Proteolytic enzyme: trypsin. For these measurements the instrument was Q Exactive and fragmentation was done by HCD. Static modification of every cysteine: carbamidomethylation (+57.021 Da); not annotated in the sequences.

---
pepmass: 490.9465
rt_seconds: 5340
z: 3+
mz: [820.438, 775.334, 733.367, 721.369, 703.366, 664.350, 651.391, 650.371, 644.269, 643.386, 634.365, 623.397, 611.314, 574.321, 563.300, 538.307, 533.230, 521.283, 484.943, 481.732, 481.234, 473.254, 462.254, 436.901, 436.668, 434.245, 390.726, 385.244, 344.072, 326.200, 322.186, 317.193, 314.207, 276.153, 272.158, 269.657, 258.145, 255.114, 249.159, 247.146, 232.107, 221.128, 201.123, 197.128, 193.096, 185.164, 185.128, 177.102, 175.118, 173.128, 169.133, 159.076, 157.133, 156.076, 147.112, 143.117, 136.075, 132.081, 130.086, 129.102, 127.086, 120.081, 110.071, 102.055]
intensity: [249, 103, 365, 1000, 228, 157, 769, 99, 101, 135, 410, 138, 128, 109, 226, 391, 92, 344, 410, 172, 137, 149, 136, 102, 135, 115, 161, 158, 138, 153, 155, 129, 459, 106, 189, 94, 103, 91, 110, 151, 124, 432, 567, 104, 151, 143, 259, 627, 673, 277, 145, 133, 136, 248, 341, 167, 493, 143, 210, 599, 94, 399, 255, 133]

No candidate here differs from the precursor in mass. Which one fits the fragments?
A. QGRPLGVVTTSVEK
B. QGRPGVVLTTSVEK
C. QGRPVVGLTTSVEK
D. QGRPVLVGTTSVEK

Option D, QGRPVLVGTTSVEK.

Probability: 99%
Peak assignments: 147.112 [y1], 276.153 [y2], 462.254 [y4], 563.300 [y5], 664.350 [y6], 721.369 [y7], 820.438 [y8], 538.307 [b5], 269.657 [b5++], 651.391 [b6], 326.200 [b6++], 129.102 [y1-H2O], 130.086 [y1-NH3], 258.145 [y2-H2O], 703.366 [y7-H2O], 521.283 [b5-NH3], 634.365 [b6-NH3], 317.193 [b6-H2O++], 623.397 [a6], 484.943 [precursor-H2O+++], 102.055 [imm E]